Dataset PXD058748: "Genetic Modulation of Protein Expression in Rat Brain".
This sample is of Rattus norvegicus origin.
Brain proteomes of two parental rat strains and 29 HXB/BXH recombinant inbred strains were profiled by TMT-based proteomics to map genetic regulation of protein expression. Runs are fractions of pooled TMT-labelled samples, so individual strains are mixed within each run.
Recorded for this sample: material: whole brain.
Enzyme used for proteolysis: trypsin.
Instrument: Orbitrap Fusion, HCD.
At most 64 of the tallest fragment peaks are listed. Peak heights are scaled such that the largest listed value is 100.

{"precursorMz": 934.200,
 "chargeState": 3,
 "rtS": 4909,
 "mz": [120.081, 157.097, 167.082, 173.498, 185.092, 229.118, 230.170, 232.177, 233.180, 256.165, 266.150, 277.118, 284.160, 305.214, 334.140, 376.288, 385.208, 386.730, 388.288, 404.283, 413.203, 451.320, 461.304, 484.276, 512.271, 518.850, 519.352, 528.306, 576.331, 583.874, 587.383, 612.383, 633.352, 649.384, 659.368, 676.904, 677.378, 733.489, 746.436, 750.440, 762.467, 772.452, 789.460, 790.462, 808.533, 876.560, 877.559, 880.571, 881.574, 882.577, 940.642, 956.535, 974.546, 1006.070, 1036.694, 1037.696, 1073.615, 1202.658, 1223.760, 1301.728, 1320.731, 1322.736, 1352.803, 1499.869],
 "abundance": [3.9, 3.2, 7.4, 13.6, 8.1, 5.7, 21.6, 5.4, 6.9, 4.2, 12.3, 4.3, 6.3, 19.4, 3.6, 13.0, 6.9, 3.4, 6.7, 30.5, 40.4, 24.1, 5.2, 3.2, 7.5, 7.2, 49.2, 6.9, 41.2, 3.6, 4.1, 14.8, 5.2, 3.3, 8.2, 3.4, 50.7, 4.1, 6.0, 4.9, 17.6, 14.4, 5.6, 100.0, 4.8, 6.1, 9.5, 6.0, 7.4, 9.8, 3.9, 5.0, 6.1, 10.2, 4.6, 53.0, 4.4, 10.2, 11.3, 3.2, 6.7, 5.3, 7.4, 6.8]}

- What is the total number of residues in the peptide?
  18 amino acid residues.

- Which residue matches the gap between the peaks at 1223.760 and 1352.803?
  The two peaks differ by 129.043; this matches glutamate (E), residue mass 129.043.

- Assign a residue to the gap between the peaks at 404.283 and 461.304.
  The two peaks differ by 57.021; this matches glycine (G), residue mass 57.021.

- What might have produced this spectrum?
  [+304.2071]-VGDTIPSVEVFEGEPGK[+304.2071]K[+304.2071] (0.99)

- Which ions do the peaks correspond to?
  120.081 is F immonium, 157.097 is internal PS-28, 167.082 is internal PS-18, 185.092 is internal PS, 229.118 is internal VE, 266.150 is internal PSV-18, 277.118 is internal FE, 284.160 is internal PSV, 305.214 is cleaved tag, 334.140 is internal FEG, 376.288 is a1, 404.283 is b1, 413.203 is internal PSVE, 451.320 is y1, 461.304 is b2, 512.271 is internal PSVEV, 519.352 is y4^2+, 576.331 is b3, 583.874 is y5^2+, 587.383 is internal PGK[+304.2071], 612.383 is y6^2+, 649.384 is a4, 659.368 is b4-18, 676.904 is y7^2+, 677.378 is b4, 750.440 is y8^2+, 762.467 is a5, 772.452 is b5-18, 790.462 is b5, 940.642 is y3, 956.535 is b7-18, 974.546 is b7, 1006.070 is y13^2+, 1037.696 is y4, 1073.615 is b8, 1202.658 is b9, 1223.760 is y6, 1301.728 is b10, 1352.803 is y7, 1499.869 is y8

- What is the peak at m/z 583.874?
  That's y5^2+ at m/z 583.874, in other words the last 5 residues (EPGKK), charge 2+.

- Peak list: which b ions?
  b1, b2, b3, b4, b5, b7, b8, b9 and b10.

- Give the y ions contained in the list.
  y1, y3, y4, y5, y6, y7, y8 and y13.

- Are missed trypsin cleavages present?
  It contains 1, located after K17.